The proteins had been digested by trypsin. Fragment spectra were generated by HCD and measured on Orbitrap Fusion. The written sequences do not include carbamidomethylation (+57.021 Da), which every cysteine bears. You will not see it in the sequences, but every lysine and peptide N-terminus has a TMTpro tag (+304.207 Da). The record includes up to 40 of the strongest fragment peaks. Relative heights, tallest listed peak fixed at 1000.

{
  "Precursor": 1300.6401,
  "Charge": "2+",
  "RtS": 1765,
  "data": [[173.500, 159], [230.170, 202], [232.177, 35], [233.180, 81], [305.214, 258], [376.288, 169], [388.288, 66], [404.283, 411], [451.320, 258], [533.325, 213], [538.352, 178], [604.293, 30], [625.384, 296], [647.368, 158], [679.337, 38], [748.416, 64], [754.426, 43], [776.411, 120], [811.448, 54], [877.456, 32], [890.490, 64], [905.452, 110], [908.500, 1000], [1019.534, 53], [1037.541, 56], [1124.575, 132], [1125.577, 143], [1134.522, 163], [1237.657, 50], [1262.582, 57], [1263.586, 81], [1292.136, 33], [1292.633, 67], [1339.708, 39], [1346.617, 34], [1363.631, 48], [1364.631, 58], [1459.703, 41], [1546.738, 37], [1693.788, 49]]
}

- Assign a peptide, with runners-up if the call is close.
  VENEENDQTLSEPGESSK 99%

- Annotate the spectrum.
  y(1) 451.320, y(2) 538.352, y(3) 625.384, y(4) 754.426, y(5) 811.448, y(6) 908.500, y(7) 1037.541, y(8) 1124.575, y(9) 1237.657, b(1) 404.283, b(2) 533.325, b(3) 647.368, b(4) 776.411, b(5) 905.452, b(7) 1134.522, b(8) 1262.582, b(9) 1363.631, y(6)-H2O 890.490, y(7)-H2O 1019.534, a(1) 376.288, a(4) 748.416, a(5) 877.456, p-NH3^2+ 1292.136, cleaved tag 305.214, y(8) 13C 1125.577, b(8) 13C 1263.586, p-NH3^2+ 13C 1292.633, b(9) 13C 1364.631

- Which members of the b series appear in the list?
  b1, b2, b3, b4, b5, b7, b8 and b9.

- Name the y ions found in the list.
  y1, y2, y3, y4, y5, y6, y7, y8 and y9.